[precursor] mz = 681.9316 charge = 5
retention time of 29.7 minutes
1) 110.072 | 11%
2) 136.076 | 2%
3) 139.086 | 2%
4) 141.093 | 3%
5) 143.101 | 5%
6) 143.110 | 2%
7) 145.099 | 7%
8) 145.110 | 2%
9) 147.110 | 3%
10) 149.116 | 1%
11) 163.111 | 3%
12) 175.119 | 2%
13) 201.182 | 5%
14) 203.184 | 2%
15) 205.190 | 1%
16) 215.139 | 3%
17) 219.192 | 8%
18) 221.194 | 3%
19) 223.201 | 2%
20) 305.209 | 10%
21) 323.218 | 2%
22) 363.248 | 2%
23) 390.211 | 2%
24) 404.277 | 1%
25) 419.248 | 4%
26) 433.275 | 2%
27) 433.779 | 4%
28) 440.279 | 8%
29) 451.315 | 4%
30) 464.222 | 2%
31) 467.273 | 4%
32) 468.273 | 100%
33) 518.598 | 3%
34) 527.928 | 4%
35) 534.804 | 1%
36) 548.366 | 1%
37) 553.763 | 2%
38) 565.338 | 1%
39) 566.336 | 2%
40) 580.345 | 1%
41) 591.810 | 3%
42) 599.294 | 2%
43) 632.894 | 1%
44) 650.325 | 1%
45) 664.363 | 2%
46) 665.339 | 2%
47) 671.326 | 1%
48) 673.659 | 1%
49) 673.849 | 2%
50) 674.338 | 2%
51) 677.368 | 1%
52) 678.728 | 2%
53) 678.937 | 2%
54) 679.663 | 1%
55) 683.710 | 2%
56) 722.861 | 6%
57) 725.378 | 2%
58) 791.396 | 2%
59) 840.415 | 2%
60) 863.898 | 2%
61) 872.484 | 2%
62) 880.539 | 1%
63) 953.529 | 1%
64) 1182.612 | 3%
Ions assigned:
- y1, 451.315
- y3, 725.378
- y4, 840.415
- y6 2+, 553.763
- y12 2+, 863.898
- b1, 419.248
- b7 2+, 534.804
- b9 2+, 665.339
- imm. H, 110.072
- cleaved tag, 305.209
Likeliest peptide: [+304.2054]-NPALRPDC[+57.0215]TNHVDGTTFVHEDC[+57.0215]NK[+304.2054] [0.90]
PTMs: an iTRAQ 8-plex tag on the N-terminus, carbamidomethylation on C8, carbamidomethylation on C22 and an iTRAQ 8-plex tag on K24 | Molecular formula: C129[13C]14H225N43[15N]2O47S2 | Theoretical neutral mass: 3404.6451 Da | Precursor mass error: -6.9 ppm | Share of listed intensity explained: 14% | Bonds covered: 8 of 23 | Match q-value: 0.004 | Precursor neutral mass: 3404.622 Da

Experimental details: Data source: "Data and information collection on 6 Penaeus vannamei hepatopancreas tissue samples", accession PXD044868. Species of origin: Penaeus vannamei. Conditions of this sample: material: hepatopancreas; treatment: white spot syndrome virus infection; time: 12 h post infection. Digestion enzyme: trypsin. MS/MS acquired on Q Exactive HF.